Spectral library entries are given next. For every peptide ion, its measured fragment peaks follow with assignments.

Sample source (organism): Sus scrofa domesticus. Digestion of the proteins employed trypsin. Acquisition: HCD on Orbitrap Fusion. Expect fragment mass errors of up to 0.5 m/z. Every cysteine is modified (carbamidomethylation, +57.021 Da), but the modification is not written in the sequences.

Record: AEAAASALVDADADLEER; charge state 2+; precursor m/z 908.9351
129.15(0.22);136.06(0.29);142.25(0.12);143.10(0.20);173.06(0.13);174.96(0.27);185.05(0.14);186.53(0.11);201.21(0.53) <b2>;212.22(0.22)
214.09(0.11);215.23(0.33);227.05(0.11);244.17(0.12);272.13(1.00) <b3>;272.92(0.13);283.35(0.21);285.21(0.13);300.12(0.19);301.22(0.30)
304.19(0.29) <y2>;313.29(0.11);314.23(0.15);315.24(0.20);325.09(0.15);332.20(0.16);343.22(0.45) <b4>;344.16(0.15);355.19(0.15);369.24(0.24)
370.96(0.14);384.32(0.11);385.42(0.15);386.36(0.15) <a5>;394.34(0.16);412.37(0.66);414.38(0.35) <b5>;429.43(0.20);430.46(0.18);433.39(0.12) <y3>
445.39(0.31);467.37(0.12);482.48(0.22);483.37(0.44) <b6-H2O>;484.40(0.17) <b6-H2O iso1>;501.42(0.22) <b6>;502.60(0.14);507.35(0.12);546.45(0.41) <y4>;547.24(0.17)
556.30(0.11);562.43(0.13);572.41(0.15) <b7>;579.77(0.12);580.72(0.17);591.93(0.11);592.63(0.14);596.49(0.13);608.43(0.12);614.38(0.17)
630.14(0.24);667.54(0.17) <b8-H2O>;693.53(0.20);730.43(0.11);732.61(0.63) <y6>;752.97(0.12);799.78(0.14);800.69(0.12);803.82(0.20);829.62(0.16) <y7-H2O>
840.71(0.43);841.83(0.30);844.31(0.14);847.68(0.37) <y7>;848.85(0.12) <y7 iso1>;851.07(0.16);860.63(0.42);873.38(0.13);918.73(0.69) <y8>;919.64(0.17) <y8 iso1>
953.86(0.30);954.81(0.26);1033.77(0.92) <y9>;1034.75(0.45) <y9 iso1>;1054.98(0.27);1111.87(0.60);1113.03(0.25);1113.97(0.12);1132.84(0.91) <y10>;1133.85(0.60) <y10 iso1>
1245.81(0.59) <y11>;1246.84(0.58) <y11 iso1>;1258.27(0.12);1276.14(0.15);1316.84(0.33) <y12>;1317.90(0.45);1404.04(0.41) <y13>;1404.97(0.25) <y13 iso1>;1475.08(0.11) <y14>;1475.97(0.18)
Reliability: secure

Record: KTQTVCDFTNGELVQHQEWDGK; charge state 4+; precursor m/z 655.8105
120.17(0.89) <imm F>;121.14(0.15);129.05(0.78) <y1-H2O>;130.10(0.35);133.05(0.46);136.05(0.16);143.13(0.17);147.05(0.30) <y1>;159.11(0.15) <imm W>;172.04(0.26)
173.05(0.35);183.22(0.16);185.13(0.56);186.01(0.39);187.05(0.24);195.03(0.15);201.06(0.30);204.05(1.00) <y2>;205.17(0.19);212.16(0.19) <b2-H2O>
213.09(0.35) <b2-NH3>;216.11(0.18);221.16(0.16);230.06(0.47) <b4²⁺ or b2>;231.07(0.19);235.12(0.20);249.04(0.53);258.10(0.19);266.02(0.25);276.17(0.40)
277.16(0.26);284.04(0.16);300.11(0.19);301.11(0.32);313.15(0.15);314.14(0.18);315.13(0.15);319.11(0.34) <y3>;331.25(0.14);333.13(0.17)
342.27(0.26);377.19(0.16);385.17(0.15);386.09(0.17);395.16(0.23);412.26(0.26);414.23(0.23);423.19(0.18);432.32(0.18);440.33(0.18)
441.23(0.40) <b4-H2O>;442.26(0.16);459.34(0.29) <b4>;478.34(0.19);497.27(0.18);505.31(0.40) <y4>;506.22(0.32);514.34(0.22);524.27(0.21);540.29(0.25) <b5-H2O>
541.19(0.28);558.34(0.55) <b5>;564.05(0.25);577.42(0.16);578.42(0.16);617.21(0.15);620.40(0.21) <y10²⁺ or b16³⁺>;623.41(0.16);634.33(0.21) <y5>;696.40(0.20)
697.34(0.17);703.33(0.31);713.52(0.55) <y12²⁺>;718.38(0.20) <b6>;735.30(0.18);744.41(0.26);753.01(0.19);762.37(0.67) <y6>;763.22(0.20) <y6 iso1>;770.48(0.64) <y13²⁺>
771.31(0.16);772.32(0.16);806.47(0.15);820.77(0.24);821.51(0.26);833.40(0.87) <b7>;834.47(0.44) <b7 iso1>;835.53(0.20);870.34(0.25);899.38(0.53) <y7>
900.35(0.25) <y7 iso1>;921.45(0.18);978.46(0.17);980.49(0.20) <b8>;1010.31(0.29);1011.32(0.21);1027.50(0.45) <y8>;1028.47(0.30) <y8 iso1>;1126.56(0.27) <y9>;1222.69(0.16)
Reliability: secure